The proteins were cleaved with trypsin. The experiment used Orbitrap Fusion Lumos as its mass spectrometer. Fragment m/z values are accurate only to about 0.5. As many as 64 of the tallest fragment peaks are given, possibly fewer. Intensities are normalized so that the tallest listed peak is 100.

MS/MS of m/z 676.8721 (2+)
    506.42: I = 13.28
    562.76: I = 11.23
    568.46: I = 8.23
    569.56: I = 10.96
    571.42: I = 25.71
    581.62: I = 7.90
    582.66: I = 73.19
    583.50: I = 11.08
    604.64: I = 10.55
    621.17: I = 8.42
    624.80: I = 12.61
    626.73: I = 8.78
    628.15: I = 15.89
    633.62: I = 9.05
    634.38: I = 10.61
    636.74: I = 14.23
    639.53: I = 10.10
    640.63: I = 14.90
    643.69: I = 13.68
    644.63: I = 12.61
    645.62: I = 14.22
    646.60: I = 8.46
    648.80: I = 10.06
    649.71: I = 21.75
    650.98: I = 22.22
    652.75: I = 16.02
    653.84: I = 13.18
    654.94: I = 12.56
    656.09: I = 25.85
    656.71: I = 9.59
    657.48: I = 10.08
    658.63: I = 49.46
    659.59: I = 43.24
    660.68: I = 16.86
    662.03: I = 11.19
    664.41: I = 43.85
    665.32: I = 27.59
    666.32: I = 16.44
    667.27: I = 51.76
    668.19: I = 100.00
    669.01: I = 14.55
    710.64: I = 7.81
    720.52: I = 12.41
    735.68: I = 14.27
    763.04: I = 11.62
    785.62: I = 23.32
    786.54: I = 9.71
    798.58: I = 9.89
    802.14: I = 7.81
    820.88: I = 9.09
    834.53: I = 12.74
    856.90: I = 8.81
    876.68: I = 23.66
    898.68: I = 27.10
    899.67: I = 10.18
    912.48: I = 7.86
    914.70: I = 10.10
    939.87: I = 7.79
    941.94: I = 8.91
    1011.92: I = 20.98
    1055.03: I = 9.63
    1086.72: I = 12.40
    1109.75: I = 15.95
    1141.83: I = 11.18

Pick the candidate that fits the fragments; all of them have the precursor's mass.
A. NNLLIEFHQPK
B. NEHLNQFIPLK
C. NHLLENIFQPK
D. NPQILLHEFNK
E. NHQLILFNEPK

Option A, NNLLIEFHQPK.

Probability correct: 95%
Peak labels: 568.46: b5; 656.71: y5; 668.19: prec-H2O++; 785.62: y6; 786.54: y6 isotope; 898.68: y7; 899.67: y7 isotope; 1011.92: y8; 1109.75: b9